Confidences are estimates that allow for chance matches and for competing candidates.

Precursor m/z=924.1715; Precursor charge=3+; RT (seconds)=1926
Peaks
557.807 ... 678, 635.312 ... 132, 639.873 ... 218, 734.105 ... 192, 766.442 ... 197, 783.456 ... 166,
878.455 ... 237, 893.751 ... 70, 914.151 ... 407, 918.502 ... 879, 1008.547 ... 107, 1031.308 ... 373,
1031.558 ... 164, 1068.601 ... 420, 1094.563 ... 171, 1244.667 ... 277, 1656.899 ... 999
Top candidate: RSVYEPLQTGLIAIDSMIPIGRGQR
Estimated probability: 0.60
Alternative assignments: none close
Precursor neutral mass: 2769.493 Da
Assigned peaks:
y10^2 557.807
b5 635.312
y7-NH3 766.442
y7 783.456
p-NH3^3 918.502
y20^2 1068.601
b11 1244.667
b15 1656.899

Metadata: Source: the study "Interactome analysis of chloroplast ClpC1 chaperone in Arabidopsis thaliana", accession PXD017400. The sample was sourced from Arabidopsis thaliana. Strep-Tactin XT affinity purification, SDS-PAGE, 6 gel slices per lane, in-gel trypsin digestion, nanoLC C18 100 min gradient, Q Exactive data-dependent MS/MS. Digestion was done with trypsin. Recorded on Q Exactive.